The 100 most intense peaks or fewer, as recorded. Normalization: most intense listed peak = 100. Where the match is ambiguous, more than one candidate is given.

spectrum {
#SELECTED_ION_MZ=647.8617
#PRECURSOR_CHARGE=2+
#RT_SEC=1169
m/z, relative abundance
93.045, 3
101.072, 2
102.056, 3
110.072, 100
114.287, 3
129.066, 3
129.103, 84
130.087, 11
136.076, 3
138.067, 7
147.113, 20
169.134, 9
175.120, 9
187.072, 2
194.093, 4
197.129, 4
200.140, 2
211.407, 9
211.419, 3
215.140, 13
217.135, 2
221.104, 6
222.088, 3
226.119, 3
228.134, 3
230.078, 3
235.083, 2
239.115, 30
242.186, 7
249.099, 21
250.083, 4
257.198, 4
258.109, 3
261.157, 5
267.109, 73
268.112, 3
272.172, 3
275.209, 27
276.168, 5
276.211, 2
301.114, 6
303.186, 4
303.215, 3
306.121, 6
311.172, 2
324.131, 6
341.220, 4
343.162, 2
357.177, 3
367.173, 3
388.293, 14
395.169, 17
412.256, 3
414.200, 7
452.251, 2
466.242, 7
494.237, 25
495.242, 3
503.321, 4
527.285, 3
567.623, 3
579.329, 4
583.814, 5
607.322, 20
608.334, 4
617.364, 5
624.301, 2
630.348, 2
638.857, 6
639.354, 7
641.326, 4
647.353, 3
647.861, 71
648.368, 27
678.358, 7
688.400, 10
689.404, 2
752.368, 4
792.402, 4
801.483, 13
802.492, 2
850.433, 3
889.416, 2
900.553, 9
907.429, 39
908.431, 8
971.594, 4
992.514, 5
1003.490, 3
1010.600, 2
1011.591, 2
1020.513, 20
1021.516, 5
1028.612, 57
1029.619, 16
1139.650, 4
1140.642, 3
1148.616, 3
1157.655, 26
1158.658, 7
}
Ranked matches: {"HEGAVIANDIKK": "very high, 99%"}
Mods: none | Elemental formula: C56H95N17O18 | Calculated mass: 1293.7041 Da | Error: +3.7 ppm | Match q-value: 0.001 | Observed mass: 1293.709 Da
Matched peaks:
  101.072 int. GA-CO
  102.056 imm(E)
  110.072 imm(H)
  129.066 int. GA
  129.103 y_1-H2O
  130.087 y_1-NH3
  147.113 y_1
  187.072 int. EG
  228.134 int. GAV
  230.078 int. ND
  239.115 a_2
  242.186 int. IK
  249.099 b_2-H2O
  257.198 y_2-H2O
  258.109 int. EGA
  267.109 b_2
  268.112 b_2 M+1
  275.209 y_2
  276.211 y_2 M+1
  301.114 int. AND
  306.121 b_3-H2O
  324.131 b_3
  341.220 int. GAVI
  343.162 int. NDI
  357.177 int. EGAV
  367.173 a_4
  388.293 y_3
  395.169 b_4
  414.200 int. IAND
  466.242 a_5
  494.237 b_5
  495.242 b_5 M+1
  503.321 y_4
  579.329 y_11^2
  607.322 b_6
  617.364 y_5
  638.857 precursor-H2O^2
  639.354 precursor-H2O^2 M+1
  647.861 precursor^2
  648.368 precursor^2 M+1
  678.358 b_7
  688.400 y_6
  689.404 y_6 M+1
  792.402 b_8
  801.483 y_7
  802.492 y_7 M+1
  889.416 b_9-H2O
  900.553 y_8
  907.429 b_9
  908.431 b_9 M+1
  971.594 y_9
  992.514 a_10
  1003.490 b_10-NH3
  1010.600 y_10-H2O
  1011.591 y_10-NH3
  1020.513 b_10
  1021.516 b_10 M+1
  1028.612 y_10
  1029.619 y_10 M+1
  1139.650 y_11-H2O
  1148.616 b_11
  1157.655 y_11
  1158.658 y_11 M+1

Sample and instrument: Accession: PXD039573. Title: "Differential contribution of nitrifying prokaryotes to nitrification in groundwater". Sample details: material: groundwater filter biomass (0.2 µm); setting: karstic carbonate rock aquifer groundwater; extract: phenol-chloroform protein extract, in-gel tryptic digest. For digestion, trypsin was used. Fragmentation: HCD; instrument: Q Exactive HF.